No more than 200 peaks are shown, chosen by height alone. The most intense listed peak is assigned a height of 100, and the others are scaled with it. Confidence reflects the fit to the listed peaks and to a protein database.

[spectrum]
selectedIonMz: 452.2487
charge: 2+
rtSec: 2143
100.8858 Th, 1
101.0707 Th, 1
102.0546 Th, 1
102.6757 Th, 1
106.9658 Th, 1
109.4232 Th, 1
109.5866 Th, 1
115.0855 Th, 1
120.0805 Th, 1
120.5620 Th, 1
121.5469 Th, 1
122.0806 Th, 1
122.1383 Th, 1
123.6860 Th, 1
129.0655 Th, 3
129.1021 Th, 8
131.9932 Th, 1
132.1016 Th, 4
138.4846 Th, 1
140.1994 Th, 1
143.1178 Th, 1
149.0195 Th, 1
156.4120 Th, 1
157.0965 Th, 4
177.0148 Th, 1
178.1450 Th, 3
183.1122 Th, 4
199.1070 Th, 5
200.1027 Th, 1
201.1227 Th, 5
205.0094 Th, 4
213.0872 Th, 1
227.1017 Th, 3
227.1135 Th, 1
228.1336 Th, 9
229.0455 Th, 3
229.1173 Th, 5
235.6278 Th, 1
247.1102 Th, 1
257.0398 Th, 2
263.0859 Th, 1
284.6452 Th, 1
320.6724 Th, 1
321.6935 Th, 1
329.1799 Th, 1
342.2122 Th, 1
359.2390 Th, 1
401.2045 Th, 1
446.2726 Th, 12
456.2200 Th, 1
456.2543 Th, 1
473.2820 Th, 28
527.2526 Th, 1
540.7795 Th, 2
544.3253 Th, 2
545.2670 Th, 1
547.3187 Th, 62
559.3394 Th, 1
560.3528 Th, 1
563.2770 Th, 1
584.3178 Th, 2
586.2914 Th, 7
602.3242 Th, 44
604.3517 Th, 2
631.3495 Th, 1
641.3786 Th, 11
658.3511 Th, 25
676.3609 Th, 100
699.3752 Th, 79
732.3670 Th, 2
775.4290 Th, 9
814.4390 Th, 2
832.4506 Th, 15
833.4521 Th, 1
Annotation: 132.1016: y1 +L | 359.2390: y3 +RA | 446.2726: y4 +S | 547.3187: y5 +T | 676.3609: y6 +E | 775.4290: y7 +V | 832.4506: y8 +G | 129.0655: b2 +AG | 228.1336: b3 +V | 342.2122: y3-NH3 | 658.3511: y6-H2O | 814.4390: y8-H2O | 101.0707: a2 | 129.1021: internal GV-CO | 157.0965: internal GV | 201.1227: internal VE-CO | 229.1173: internal VE | 102.0546: immonium E | 833.4521: y8 M+1
Top candidate: AGVETSRAL (99%)
Monoisotopic mass: 902.4821 Da | Precursor error: +0.8 ppm | Protein: TBC1 domain family member 10B (TBC1D10B, Q4KMP7) | Position in protein: 118-126 | Order not shown by the fragments: R7-A8

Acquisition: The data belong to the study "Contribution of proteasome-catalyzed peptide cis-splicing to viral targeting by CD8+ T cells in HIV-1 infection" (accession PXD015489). Sampled organism(s): Homo sapiens. Sample details: strain: CD4.221 HLA-C*03:03 transfectant; material: B cell line cells; treatment: HIV-1 NL4-3 infection; extract: HLA class I-bound peptides (W6/32 immunoprecipitation). No enzymatic digestion preceded the measurement of these peptides. MS used: Orbitrap Fusion Lumos.